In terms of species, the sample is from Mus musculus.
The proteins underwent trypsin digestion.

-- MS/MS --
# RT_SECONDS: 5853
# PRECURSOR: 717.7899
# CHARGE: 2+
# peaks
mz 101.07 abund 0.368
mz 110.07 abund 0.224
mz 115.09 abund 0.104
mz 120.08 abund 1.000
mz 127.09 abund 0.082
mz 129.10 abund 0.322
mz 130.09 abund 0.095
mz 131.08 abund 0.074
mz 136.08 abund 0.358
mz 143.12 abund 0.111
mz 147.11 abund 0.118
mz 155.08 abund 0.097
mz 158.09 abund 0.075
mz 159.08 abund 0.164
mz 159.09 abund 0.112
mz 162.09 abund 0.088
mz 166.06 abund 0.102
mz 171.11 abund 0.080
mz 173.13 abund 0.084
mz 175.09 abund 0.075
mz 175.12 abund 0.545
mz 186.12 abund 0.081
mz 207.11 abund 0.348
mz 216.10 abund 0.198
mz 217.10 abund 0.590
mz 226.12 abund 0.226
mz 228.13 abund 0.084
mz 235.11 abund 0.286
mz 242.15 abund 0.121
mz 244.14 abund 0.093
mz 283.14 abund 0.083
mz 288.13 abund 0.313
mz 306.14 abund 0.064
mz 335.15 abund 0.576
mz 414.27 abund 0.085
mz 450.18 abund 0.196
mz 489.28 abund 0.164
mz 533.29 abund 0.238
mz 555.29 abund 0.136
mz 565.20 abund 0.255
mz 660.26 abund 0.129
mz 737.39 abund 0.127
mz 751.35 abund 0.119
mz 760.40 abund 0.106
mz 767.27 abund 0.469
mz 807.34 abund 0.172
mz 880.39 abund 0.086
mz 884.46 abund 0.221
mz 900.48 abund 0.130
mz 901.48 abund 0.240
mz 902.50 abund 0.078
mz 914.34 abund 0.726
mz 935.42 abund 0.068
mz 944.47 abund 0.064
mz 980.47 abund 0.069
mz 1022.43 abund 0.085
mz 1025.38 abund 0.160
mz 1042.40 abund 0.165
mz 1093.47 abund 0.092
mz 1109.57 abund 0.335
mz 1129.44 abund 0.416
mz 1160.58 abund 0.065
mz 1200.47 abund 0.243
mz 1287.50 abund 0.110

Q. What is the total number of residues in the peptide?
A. Its length is 11 residues.

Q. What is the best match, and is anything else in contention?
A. FSASQFW(ox)DDC(cam)R
Estimated confidence: 90%
Other candidates: none

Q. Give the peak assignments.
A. 101.07 is imm(Q), 120.08 is imm(F), 131.08 is int SA-CO, 158.09 is y1-NH3, 159.08 is int SA, 159.09 is imm(W), 175.12 is y1, 207.11 is a2, 216.10 is int SQ, 217.10 is b2-H2O, 235.11 is b2, 288.13 is b3-H2O, 306.14 is b3, 335.15 is y2, 450.18 is y3, 565.20 is y4, 767.27 is y5, 914.34 is y6, 1025.38 is y7-NH3, 1042.40 is y7, 1129.44 is y8, 1200.47 is y9, 1287.50 is y10